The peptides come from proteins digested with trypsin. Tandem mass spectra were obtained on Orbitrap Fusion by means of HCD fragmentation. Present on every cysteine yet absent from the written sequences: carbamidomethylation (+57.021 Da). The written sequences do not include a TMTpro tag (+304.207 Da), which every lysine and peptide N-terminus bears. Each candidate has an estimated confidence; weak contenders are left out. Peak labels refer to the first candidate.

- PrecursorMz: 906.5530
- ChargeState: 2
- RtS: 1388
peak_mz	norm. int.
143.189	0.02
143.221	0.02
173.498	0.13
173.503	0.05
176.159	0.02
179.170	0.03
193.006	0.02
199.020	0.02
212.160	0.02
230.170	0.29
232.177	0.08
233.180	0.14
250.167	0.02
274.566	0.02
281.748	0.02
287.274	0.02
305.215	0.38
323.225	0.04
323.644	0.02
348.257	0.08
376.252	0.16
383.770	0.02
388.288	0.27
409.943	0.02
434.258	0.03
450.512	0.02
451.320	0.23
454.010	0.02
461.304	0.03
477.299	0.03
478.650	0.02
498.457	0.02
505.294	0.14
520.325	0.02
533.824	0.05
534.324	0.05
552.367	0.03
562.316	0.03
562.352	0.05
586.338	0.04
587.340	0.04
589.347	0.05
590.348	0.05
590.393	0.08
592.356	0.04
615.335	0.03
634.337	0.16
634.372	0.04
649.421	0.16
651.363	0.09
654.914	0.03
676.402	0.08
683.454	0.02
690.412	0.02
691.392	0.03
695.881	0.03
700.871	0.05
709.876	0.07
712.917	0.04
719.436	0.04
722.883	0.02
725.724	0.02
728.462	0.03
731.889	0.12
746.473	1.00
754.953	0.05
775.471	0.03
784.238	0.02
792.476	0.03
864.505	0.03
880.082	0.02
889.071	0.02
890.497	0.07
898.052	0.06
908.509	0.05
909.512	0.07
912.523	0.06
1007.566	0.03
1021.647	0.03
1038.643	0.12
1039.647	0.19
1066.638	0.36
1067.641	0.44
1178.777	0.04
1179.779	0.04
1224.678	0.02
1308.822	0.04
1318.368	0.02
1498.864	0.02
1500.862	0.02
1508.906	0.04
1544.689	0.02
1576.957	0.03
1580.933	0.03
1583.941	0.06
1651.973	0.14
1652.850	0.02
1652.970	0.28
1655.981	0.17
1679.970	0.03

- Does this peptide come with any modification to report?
  The answer is no.

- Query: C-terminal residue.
  It is lysine (K).

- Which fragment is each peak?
  451.320 y1 +K, 552.367 y2 +T, 649.421 y3 +P, 746.473 y4 +P, 1178.777 y5 +K, 376.252 b1 +A, 505.294 b2 +E, 634.337 b3 +E, 1066.638 b4 +K, 533.824 b4^2, 728.462 y4-18, 348.257 a1, 477.299 a2, 1038.643 a4, 691.392 int EEK, 305.215 intact tag, 534.324 b4^2+i, 1067.641 b4+i, 1179.779 y5+i

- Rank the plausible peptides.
  AEEKPPTK (99%)

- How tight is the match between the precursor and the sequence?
  That is an error of -3.3 ppm, since the calculated m/z is 906.5560.

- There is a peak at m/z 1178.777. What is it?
  The annotation at m/z 1178.777 is y5, which stands for the last 5 residues (KPPTK), charge 1+.

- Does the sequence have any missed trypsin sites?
  Count: 0.